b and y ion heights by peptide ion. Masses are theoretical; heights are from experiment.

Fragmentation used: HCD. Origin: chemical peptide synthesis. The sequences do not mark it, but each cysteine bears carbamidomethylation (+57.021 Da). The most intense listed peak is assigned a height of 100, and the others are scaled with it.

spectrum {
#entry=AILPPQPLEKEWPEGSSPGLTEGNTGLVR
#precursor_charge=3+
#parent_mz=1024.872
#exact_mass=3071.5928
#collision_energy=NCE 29
607.330;100 [y12(2+)]
1213.654;99 [y12]
185.128;81 [b2]
1388.201;66 [y26(2+)]
946.495;56 [y9]
835.921;52 [y17(2+)]
716.405;36 [y7]
1227.119;27 [y23(2+)]
845.448;25 [y8]
298.213;25 [b3]
1339.675;24 [y25(2+)]
1444.739;20 [y15]
1444.743;20 [y27(2+)]
1300.686;18 [y13]
650.846;18 [y13(2+)]
1670.834;18 [y17]
175.119;17 [y1]
1116.601;17 [y11]
1402.773;15 [b12]
1059.579;10 [y10]
928.961;9 [y18(2+)]
1216.694;9 [b11]
620.377;9 [b6]
395.265;9 [b4]
1573.782;7 [y16]
545.341;6 [y5]
444.293;6 [y4]
1387.718;6 [y14]
274.187;6 [y2]
1057.529;4 [y20(2+)]
659.383;3 [y6]
1856.914;3 [y18]
930.481;3 [b17(2+)]
701.890;2 [b12(2+)]
387.271;2 [y3]
}

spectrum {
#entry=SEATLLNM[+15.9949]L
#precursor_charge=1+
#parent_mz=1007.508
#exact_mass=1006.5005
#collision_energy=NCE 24
393.180;100 [y3]
506.264;97 [y4]
876.413;83 [b8]
615.335;69 [b6]
619.348;47 [y5]
502.251;41 [b5]
729.378;41 [b7]
720.396;32 [y6]
791.433;29 [y7]
279.137;16 [y2]
389.167;10 [b4]
288.119;6 [b3]
217.082;1 [b2]
}

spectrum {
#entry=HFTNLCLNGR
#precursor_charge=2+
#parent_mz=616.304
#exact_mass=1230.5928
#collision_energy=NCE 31
947.473;100 [y8]
285.135;78 [b2]
1094.541;52 [y9]
846.425;21 [y7]
619.298;14 [y5]
732.382;8 [y6]
459.267;5 [y4]
613.309;4 [b5]
386.182;4 [b3]
346.183;3 [y3]
175.119;3 [y1]
500.225;3 [b4]
232.140;2 [y2]
773.340;2 [b6]
547.774;1 [y9(2+)]
886.424;1 [b7]
1000.467;1 [b8]
1057.488;1 [b9]
529.248;1 [b9(2+)]
}

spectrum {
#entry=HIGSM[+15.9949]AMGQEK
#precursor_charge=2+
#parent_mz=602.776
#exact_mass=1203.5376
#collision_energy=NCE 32
954.402;100 [y9]
251.150;88 [b2]
1067.486;24 [y10]
461.235;21 [y4]
147.113;13 [y1]
592.276;11 [y5]
1058.439;10 [b10]
744.317;9 [b7]
613.276;9 [b6]
276.155;9 [y2]
663.313;9 [y6]
929.397;7 [b9]
801.338;6 [b8]
897.380;6 [y8]
395.204;2 [b4]
534.247;2 [y10(2+)]
404.214;2 [y3]
542.239;2 [b5]
810.348;2 [y7]
308.172;2 [b3]
307.142;1 [b6(2+)]
}

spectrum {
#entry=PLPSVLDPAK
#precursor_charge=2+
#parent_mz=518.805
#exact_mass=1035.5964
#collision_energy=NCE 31
826.467;100 [y8]
413.737;82 [y8(2+)]
211.144;48 [b2]
315.203;46 [y3]
729.414;13 [y7]
147.113;9 [y1]
642.382;7 [y6]
543.314;7 [y5]
430.230;6 [y4]
470.279;5 [y9(2+)]
939.551;4 [y9]
722.408;3 [b7]
218.150;2 [y2]
308.197;1 [b3]
607.381;1 [b6]
395.229;1 [b4]
}

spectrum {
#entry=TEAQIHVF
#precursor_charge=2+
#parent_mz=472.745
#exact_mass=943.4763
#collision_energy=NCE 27
714.393;100 [y6]
231.098;80 [b2]
402.214;27 [y3]
515.298;17 [y4]
643.356;12 [y5]
843.436;10 [y7]
340.672;9 [b6(2+)]
302.135;8 [b3]
166.086;7 [y1]
680.336;7 [b6]
265.155;6 [y2]
430.193;4 [b4]
390.206;4 [b7(2+)]
357.700;3 [y6(2+)]
779.405;2 [b7]
543.277;2 [b5]
322.182;2 [y5(2+)]
}

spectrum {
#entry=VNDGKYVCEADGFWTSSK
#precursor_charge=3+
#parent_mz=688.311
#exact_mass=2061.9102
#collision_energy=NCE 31
927.421;100 [y8]
812.394;88 [y7]
608.304;77 [y5]
422.225;67 [y4]
998.458;60 [y9]
321.177;51 [y3]
982.428;48 [y17(2+)]
214.119;42 [b2]
925.407;41 [y16(2+)]
1287.531;35 [y11]
677.325;33 [b6]
867.893;32 [y15(2+)]
1127.500;30 [y10]
776.394;26 [b7]
1386.599;22 [y12]
755.372;22 [y6]
234.145;20 [y2]
464.214;19 [y8(2+)]
147.113;15 [y1]
329.146;11 [b3]
1549.663;11 [y13]
839.383;9 [y14(2+)]
514.262;8 [b5]
644.269;7 [y11(2+)]
936.424;6 [b8]
1065.467;6 [b9]
533.237;3 [b9(2+)]
388.701;3 [b7(2+)]
468.716;2 [b8(2+)]
}

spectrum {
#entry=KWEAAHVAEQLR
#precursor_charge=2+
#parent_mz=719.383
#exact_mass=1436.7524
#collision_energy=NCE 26
655.336;100 [y11(2+)]
852.469;54 [y7]
1123.585;43 [y10]
616.341;38 [y5]
715.410;33 [y6]
994.543;31 [y9]
923.506;29 [y8]
562.296;24 [y10(2+)]
586.298;21 [b5]
723.357;18 [b6]
822.426;15 [b7]
444.224;14 [b3]
1309.665;13 [y11]
416.262;11 [y3]
315.182;10 [b2]
515.261;10 [b4]
175.119;10 [y1]
545.304;8 [y4]
497.775;7 [y9(2+)]
426.738;6 [y7(2+)]
1022.505;5 [b9]
893.463;5 [b8]
288.203;4 [y2]
1263.648;3 [b11]
462.257;1 [y8(2+)]
632.328;1 [b11(2+)]
575.786;1 [b10(2+)]
}

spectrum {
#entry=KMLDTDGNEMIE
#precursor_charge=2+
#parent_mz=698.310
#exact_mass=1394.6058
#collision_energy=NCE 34
1004.435;100 [b9]
148.060;69 [y1]
261.145;66 [y2]
1135.476;54 [b10]
875.393;31 [b8]
1136.478;23 [y10]
502.721;18 [b9(2+)]
488.254;15 [b4]
704.328;14 [b6]
373.227;12 [b3]
761.350;11 [b7]
589.301;6 [b5]
260.143;5 [b2]
692.292;5 [y6]
}

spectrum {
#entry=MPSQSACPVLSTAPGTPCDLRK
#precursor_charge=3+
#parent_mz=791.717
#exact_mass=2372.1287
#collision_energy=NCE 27
1043.530;100 [y9]
522.269;44 [y9(2+)]
958.412;34 [b9]
762.291;23 [b7]
788.408;20 [y6]
1114.567;10 [y10]
416.298;9 [y3]
1302.647;9 [y12]
946.477;8 [y8]
1071.496;7 [b10]
1073.025;7 [y20(2+)]
1215.615;7 [y11]
965.480;7 [y18(2+)]
394.708;7 [y6(2+)]
806.430;6 [y15(2+)]
557.787;5 [y10(2+)]
886.445;5 [y16(2+)]
921.964;5 [y17(2+)]
1121.551;4 [y21(2+)]
1330.613;4 [b13]
651.827;4 [y12(2+)]
1415.731;4 [y13]
602.260;4 [b6]
444.191;3 [b4]
889.456;2 [y7]
316.133;2 [b3]
608.311;2 [y11(2+)]
1029.509;2 [y19(2+)]
531.223;2 [b5]
708.369;2 [y13(2+)]
229.101;2 [b2]
445.232;2 [y7(2+)]
1611.852;2 [y15]
691.356;1 [y5]
1158.528;1 [b11]
1114.019;1 [b21(2+)]
147.113;1 [y1]
}

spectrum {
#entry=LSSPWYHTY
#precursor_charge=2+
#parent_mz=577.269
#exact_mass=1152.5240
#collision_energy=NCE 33
433.695;100 [y6(2+)]
420.188;91 [y3]
866.383;73 [y6]
583.251;52 [y4]
769.330;48 [y5]
201.123;37 [b2]
953.415;35 [y7]
1040.447;29 [y8]
283.129;28 [y2]
477.211;19 [y7(2+)]
182.081;18 [y1]
385.169;5 [y5(2+)]
288.155;2 [b3]
}

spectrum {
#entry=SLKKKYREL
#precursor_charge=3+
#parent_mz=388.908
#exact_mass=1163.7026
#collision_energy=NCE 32
708.404;100 [y5]
836.499;81 [y6]
580.309;77 [y4]
482.801;70 [y7(2+)]
418.753;24 [y6(2+)]
417.246;20 [y3]
539.343;11 [y8(2+)]
201.123;8 [b2]
293.208;5 [b5(2+)]
132.102;4 [y1]
517.311;4 [b8(2+)]
964.594;3 [y7]
354.706;2 [y5(2+)]
}

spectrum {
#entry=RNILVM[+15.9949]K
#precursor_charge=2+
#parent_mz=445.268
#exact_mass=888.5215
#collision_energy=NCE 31
596.388;100 [b5]
147.113;75 [y1]
497.319;52 [b4]
294.148;28 [y2]
743.423;20 [b6]
384.235;19 [b3]
249.163;11 [b4(2+)]
393.217;9 [y3]
298.698;3 [b5(2+)]
367.217;3 [y6(2+)]
}

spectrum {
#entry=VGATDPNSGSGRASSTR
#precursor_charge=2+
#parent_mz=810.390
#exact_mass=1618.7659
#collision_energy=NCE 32
588.789;100 [y12(2+)]
175.119;2 [y1]
444.209;1 [b5]
521.268;1 [y5]
1176.572;1 [y12]
646.303;1 [y13(2+)]
1099.513;1 [b12]
1463.683;1 [y15]
228.134;1 [b3]
483.242;1 [y10(2+)]
655.305;1 [b7]
732.345;1 [y15(2+)]
760.856;1 [y16(2+)]
1445.661;1 [b16]
157.097;1 [b2]
965.476;1 [y10]
}